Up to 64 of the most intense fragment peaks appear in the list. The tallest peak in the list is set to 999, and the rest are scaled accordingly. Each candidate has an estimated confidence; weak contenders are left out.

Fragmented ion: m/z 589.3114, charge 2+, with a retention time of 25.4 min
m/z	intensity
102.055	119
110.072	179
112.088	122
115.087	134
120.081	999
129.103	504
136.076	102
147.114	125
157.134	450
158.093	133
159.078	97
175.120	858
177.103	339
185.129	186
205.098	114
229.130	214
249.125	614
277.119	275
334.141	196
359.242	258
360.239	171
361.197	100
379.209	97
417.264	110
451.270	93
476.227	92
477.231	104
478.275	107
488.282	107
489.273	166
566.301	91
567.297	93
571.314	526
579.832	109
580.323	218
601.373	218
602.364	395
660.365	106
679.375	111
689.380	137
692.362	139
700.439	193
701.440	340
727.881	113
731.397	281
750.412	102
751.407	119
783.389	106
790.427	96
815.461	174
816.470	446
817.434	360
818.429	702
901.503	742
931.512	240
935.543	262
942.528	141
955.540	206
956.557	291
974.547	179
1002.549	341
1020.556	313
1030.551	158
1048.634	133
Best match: FEGLEIENVK
Assignment confidence: very strong
Mods: none; Precursor mass error: +4.7 ppm; Intensity explained: 27%; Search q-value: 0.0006; Protein's organism: Acididesulfobacillus acetoxydans; Neutral mass: 1176.608 Da; Stretches of unproven order: E5-I6, E7-V9
Ion assignments: 147.114 (y1), 489.273 (y4), 731.397 (y6), 901.503 (y8), 1030.551 (y9), 277.119 (b2), 334.141 (b3), 129.103 (y1-H2O), 249.125 (a2), 102.055 (imm E), 120.081 (imm F)
Probably co-isolated: GFRDVLEIAR (2+), giving 175.120 (y1), 205.098 (b2), 359.242 (y3), 361.197 (b3), 476.227 (b4), 488.282 (y4), 601.373 (y5), 700.439 (y6), 815.461 (y7)

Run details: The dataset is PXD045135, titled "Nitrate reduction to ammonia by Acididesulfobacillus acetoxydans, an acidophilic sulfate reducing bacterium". Source organism: Acididesulfobacillus acetoxydans. The sample: strain: DSM 29876; material: cells; medium: anoxic basal medium with glycerol and yeast extract; time: mid-exponential phase; treatment: nitrate as electron acceptor (20 mM nitrate). Digestion was done with trypsin. Instrument and fragmentation method: Orbitrap Exploris 480, HCD.